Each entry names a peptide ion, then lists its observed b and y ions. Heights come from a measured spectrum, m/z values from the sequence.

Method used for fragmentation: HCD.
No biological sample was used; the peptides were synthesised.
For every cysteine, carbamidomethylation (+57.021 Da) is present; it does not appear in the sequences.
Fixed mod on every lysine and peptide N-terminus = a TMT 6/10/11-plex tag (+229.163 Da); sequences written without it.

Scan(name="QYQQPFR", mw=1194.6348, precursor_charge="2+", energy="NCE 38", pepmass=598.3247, mass_to_charge=[175.119,358.229,419.240,521.292,649.351,675.357,777.409,838.421,1021.530], abundance=[93,64,38,44,85,20,100,50,17], label=["y1+","b1+","y3+","b2+","b3+","y5+","b4+","y6+","b6+"])

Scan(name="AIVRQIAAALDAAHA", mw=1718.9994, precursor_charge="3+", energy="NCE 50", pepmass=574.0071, mass_to_charge=[227.114,301.207,335.234,399.263,414.291,455.805,491.324,513.360,526.843,562.361,618.903,676.417,981.641,1052.678,1123.715,1351.826], abundance=[70,33,15,10,47,9,35,42,63,53,16,100,8,8,17,8], label=["y2+","b1+","b4++","b5++","b2+","b6++","b7++","b3+","b8++","b9++","b10++","b11++","b7+","b8+","b9+","b11+"])

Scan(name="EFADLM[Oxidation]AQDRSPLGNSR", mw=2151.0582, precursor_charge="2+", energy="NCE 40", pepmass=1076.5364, mass_to_charge=[175.119,262.151,359.213,376.194,433.215,443.746,506.281,577.318,600.808,643.352,674.325,692.345,730.384,730.867,805.429,886.485,1001.512,1266.587], abundance=[25,6,42,3,6,12,25,15,5,28,3,100,37,3,23,21,4,11], label=["y1+","y2+","b1+","y3+","y4+","y8++","b2+","b3+","y11++","y6+","y12++","b4+","y7+","y13++","b5+","y8+","y9+","b9+"])

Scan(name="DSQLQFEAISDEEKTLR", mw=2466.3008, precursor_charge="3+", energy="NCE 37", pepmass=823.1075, mass_to_charge=[175.119,288.203,345.197,373.758,389.251,432.229,438.279,502.801,560.288,603.830,673.372,695.891,746.509,760.412,801.430,833.946,948.499,1004.594,1077.541,1119.621,1147.102,1148.578,1206.653,1261.663,1319.737,1390.774,1519.817,1666.885,1794.943], abundance=[34,6,30,6,5,24,3,14,100,3,51,3,6,2,55,1,11,16,13,5,2,10,16,3,6,8,5,4,2], label=["y1+","y2+","b1+","y4++","y3+","b2+","y5++","y6++","b3+","y8++","b4+","y10++","y4+","y11++","b5+","y12++","b6+","y6+","b7+","y7+","b16++","b8+","y8+","b9+","y9+","y10+","y11+","y12+","y13+"])

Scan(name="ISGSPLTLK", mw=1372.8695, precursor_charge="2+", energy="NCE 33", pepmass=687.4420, mass_to_charge=[343.254,376.276,400.776,430.286,487.308,489.360,574.340,590.407,703.492,784.477,800.544,885.524,887.576,944.598,998.608,1031.630], abundance=[100,74,4,32,21,31,77,34,7,16,70,19,8,18,15,63], label=["b1+","y1+","y5++","b2+","b3+","y2+","b4+","y3+","y4+","b6+","y5+","b7+","y6+","y7+","b8+","y8+"])

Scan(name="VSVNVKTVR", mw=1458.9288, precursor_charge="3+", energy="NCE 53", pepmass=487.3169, mass_to_charge=[175.119,274.187,329.239,375.235,416.271,515.339,543.358,566.356,629.382,728.450,732.493,945.604,1131.705], abundance=[100,14,52,9,81,25,4,1,35,7,2,2,3], label=["y1+","y2+","b1+","y3+","b2+","b3+","b6++","y8++","b4+","b5+","y4+","y6+","y8+"])

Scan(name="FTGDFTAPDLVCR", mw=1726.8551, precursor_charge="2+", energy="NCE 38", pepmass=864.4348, mass_to_charge=[175.119,335.150,377.239,434.218,478.286,535.308,547.302,650.335,662.329,759.382,797.403,830.419,898.451,931.467,969.488,1078.535,1181.568,1193.562,1250.583,1294.652,1351.631], abundance=[43,12,34,9,14,7,100,72,4,19,18,10,25,4,24,33,22,3,7,3,10], label=["y1+","y2+","b1+","y3+","b2+","b3+","y4+","b4+","y5+","y6+","b5+","y7+","b6+","y8+","b7+","y9+","b9+","y10+","y11+","b10+","y12+"])

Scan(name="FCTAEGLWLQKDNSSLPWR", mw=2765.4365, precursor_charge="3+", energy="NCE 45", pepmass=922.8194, mass_to_charge=[175.119,361.198,377.239,458.251,537.269,571.335,638.317,658.367,709.354,745.399,838.397,859.442,895.418,954.508,1008.502,1195.610,1307.666,1331.727,1459.786], abundance=[79,6,53,50,40,14,38,11,38,14,47,73,100,4,47,10,8,6,5], label=["y1+","y2+","b1+","y3+","b2+","y4+","b3+","y5+","b4+","y6+","b5+","y7+","b6+","b12++","b7+","y18++","b9+","y9+","y10+"])

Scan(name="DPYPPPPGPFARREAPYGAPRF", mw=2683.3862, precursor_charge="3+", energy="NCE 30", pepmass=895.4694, mass_to_charge=[345.197,419.240,442.250,490.277,547.299,582.301,605.313,660.352,702.366,761.406,799.419,807.415,817.931,839.457,846.442,878.452,894.968,896.472,903.978,939.497,943.495,992.021,1007.495,1040.547,1098.065,1122.079,1163.596,1170.605,1182.110], abundance=[100,3,7,1,1,3,34,2,5,5,1,4,2,5,46,10,17,12,5,1,8,14,4,38,2,2,3,53,1], label=["b1+","y3+","b2+","y4+","y5+","y10++","b3+","y11++","b4+","b12++","b5+","y7+","y14++","b13++","y15++","y8+","y16++","b6+","b14++","b15++","y17++","y18++","y9+","y19++","b18++","y20++","y10+","y21++","b20++"])

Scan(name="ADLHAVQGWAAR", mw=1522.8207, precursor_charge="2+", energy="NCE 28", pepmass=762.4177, mass_to_charge=[175.119,301.207,416.234,511.285,529.318,560.294,604.325,639.843,666.377,675.362,688.353,737.414,787.421,836.483,858.458,964.541,995.517,1021.563,1108.601,1223.628,1349.716], abundance=[26,24,100,12,26,7,8,28,27,14,15,26,20,26,42,16,34,8,58,15,13], label=["y1+","b1+","b2+","b8++","b3+","y5+","b9++","b10++","b4+","b11++","y6+","b5+","y7+","b6+","y8+","b7+","y9+","b8+","y10+","y11+","b11+"])